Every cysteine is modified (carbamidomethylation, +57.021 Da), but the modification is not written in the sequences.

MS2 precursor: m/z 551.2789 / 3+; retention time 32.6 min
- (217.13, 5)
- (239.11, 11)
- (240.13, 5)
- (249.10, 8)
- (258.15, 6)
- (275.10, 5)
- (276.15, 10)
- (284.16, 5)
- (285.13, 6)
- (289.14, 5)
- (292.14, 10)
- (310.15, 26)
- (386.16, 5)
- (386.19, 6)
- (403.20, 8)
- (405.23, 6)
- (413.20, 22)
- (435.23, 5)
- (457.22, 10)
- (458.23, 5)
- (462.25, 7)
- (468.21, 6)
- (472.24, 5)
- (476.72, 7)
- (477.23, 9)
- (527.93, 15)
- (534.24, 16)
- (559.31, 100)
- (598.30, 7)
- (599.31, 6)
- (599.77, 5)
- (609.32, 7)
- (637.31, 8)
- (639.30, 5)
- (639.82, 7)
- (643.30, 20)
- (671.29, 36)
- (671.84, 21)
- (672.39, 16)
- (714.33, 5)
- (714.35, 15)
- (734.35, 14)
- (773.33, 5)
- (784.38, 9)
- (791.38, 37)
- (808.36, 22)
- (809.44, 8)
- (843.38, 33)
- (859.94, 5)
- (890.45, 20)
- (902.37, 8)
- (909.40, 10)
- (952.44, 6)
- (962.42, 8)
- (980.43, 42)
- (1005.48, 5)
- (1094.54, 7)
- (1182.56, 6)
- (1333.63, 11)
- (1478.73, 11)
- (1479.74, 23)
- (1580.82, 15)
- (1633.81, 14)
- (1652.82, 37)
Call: ATHFWAEHLPSVEK (prob. 99%)
Modified residues: none
Chemical formula: C77H110N20O21
Calculated mass: 1650.8154 Da
Precursor error: -0.3 ppm
Share of listed intensity explained: 50%
Protein: Alpha/beta hydrolase family protein (CCNA_01943, A0A0H3C8L2)
Position in protein: 188-201
Protein's organism: Caulobacter vibrioides
Observed mass: 1650.815 Da
Fragment matches: 239.11 is int. TH | 258.15 is y2-18 | 276.15 is y2 | 284.16 is int. PSV | 285.13 is int. HF | 292.14 is b3-18 | 310.15 is b3 | 405.23 is y7^2 | 413.20 is int. PSVE | 435.23 is int. HLPS | 457.22 is b4 | 462.25 is y4 | 559.31 is y5 | 639.30 is b11^2 | 643.30 is b5 | 671.84 is y11^2 | 672.39 is y6 | 714.35 is b6 | 809.44 is y7 | 843.38 is b7 | 952.44 is a8 | 962.42 is b8-18 | 980.43 is b8 | 1479.74 is y12

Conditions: Taxonomy: Caulobacter vibrioides NA1000. Proteins were digested with trypsin. Source instrument: timsTOF Pro.